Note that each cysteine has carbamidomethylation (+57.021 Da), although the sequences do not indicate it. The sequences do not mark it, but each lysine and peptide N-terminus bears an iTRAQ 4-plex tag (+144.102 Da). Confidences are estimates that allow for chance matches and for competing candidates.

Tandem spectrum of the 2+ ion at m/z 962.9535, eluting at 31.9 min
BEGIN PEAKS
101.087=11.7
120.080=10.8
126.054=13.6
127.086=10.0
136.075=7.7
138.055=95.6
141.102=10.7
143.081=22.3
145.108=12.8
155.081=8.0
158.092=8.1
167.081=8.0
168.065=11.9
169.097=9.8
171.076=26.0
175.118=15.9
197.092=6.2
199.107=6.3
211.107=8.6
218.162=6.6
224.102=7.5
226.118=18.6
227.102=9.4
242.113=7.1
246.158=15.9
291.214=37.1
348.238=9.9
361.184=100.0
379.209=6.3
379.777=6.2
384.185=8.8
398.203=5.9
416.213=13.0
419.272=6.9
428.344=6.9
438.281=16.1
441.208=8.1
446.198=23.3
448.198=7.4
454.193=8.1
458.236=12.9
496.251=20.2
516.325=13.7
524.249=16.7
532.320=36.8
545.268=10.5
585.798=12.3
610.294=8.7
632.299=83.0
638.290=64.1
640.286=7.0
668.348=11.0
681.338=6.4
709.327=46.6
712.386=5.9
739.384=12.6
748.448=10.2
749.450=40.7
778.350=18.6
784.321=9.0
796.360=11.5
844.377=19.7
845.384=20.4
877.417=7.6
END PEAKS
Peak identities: 127.086 internal GP-CO | 136.075 immonium Y | 145.108 cleaved tag | 155.081 internal GP | 158.092 y1-NH3 | 175.118 y1 | 199.107 internal PE-CO | 218.162 a1 | 224.102 internal SGP-H2O | 227.102 internal PE | 242.113 internal SGP | 246.158 b1 | 361.184 b2 | 384.185 y3-NH3 | 441.208 y4-NH3 | 458.236 y4 | 496.251 a3 | 524.249 b3 | 545.268 y5 | 610.294 a4 | 632.299 y6 | 638.290 b4 | 681.338 a5 | 709.327 b5 | 778.350 b6-H2O | 796.360 b6 | 844.377 y8 | 845.384 y8 M+1 | 877.417 b7-H2O
Peptide call: TDYNASVSVPDSSGPER - confident, 99%
Modified residues: only the fixed ones | Elemental formula: C77[13C]3H125N22[15N]O32 | Calculated mass: 1923.8932 Da | Intensity explained: 51% | Source protein: Heterogeneous nuclear ribonucleoprotein K (HNRNPK, P61978) | Taxon: Homo sapiens | Observed mass: 1923.892 Da | Stretches of unproven order: V7-V9, P10-D11, G14-E16

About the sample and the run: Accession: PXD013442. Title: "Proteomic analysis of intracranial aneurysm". This sample is of Homo sapiens origin. Sample conditions: material: brain vessel tissue; groups in itraq mix: control and three intracranial aneurysm subgroups (pooled). Peptides were produced with trypsin as the protease. The peptide ions were fragmented by HCD; the mass spectrometer was LTQ Orbitrap.